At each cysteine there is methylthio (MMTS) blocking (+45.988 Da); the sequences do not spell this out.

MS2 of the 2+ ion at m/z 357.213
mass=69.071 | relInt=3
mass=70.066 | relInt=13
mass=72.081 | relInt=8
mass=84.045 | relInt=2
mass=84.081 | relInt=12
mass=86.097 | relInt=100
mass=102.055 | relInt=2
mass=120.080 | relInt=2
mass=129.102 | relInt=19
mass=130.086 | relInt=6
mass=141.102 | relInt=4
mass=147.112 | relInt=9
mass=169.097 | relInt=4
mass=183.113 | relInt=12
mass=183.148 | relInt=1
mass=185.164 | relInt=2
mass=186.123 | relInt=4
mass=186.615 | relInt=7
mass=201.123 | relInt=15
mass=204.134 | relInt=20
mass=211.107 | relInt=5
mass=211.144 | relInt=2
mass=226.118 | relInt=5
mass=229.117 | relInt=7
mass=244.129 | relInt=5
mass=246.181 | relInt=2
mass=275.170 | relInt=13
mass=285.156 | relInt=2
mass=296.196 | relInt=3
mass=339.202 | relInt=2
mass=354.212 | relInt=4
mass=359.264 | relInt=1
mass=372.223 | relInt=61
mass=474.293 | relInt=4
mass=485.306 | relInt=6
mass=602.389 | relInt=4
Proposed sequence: EVIPAGK
Match probability: 99%
Modifications: none
Theoretical neutral mass: 712.4119 Da
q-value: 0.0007
Species: Saccharomyces cerevisiae
Neutral mass: 712.411 Da
Labelled peaks: 70.07 [immonium P]; 72.08 [immonium V]; 84.05 [immonium E-18]; 84.08 [immonium K-17]; 86.10 [immonium L/I]; 102.06 [a1]; 129.10 [y1-18]; 130.09 [y1-17]; 141.10 [PA-28 internal]; 147.11 [y1]; 169.10 [PA internal]; 183.15 [IP-28 internal]; 186.12 [y2-18]; 186.62 [y4^2+]; 201.12 [a2]; 204.13 [y2]; 211.11 [b2-18]; 211.14 [IP internal]; 226.12 [PAG internal]; 229.12 [b2]; 275.17 [y3]; 339.20 [IPAG internal]; 354.21 [y4-18]; 372.22 [y4]; 485.31 [y5]

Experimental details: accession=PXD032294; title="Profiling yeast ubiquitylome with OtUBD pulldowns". Organism: Saccharomyces cerevisiae. The study tests an affinity resin built from a high-affinity ubiquitin-binding domain (OtUBD) for enriching ubiquitylated proteins from budding yeast lysates. One experiment compares OtUBD resin with a control resin under native and denaturing lysis. A second compares OtUBD-enriched ubiquitylomes of wild-type yeast with E3 ligase deletion strains (bre1Δ, pib1Δ) by label-free quantitation. Conditions of this sample: material: whole cell lysate, affinity pulldown eluate; medium: YPD; time: mid-exponential phase. Proteolytic enzyme: trypsin. Data were collected on Q Exactive.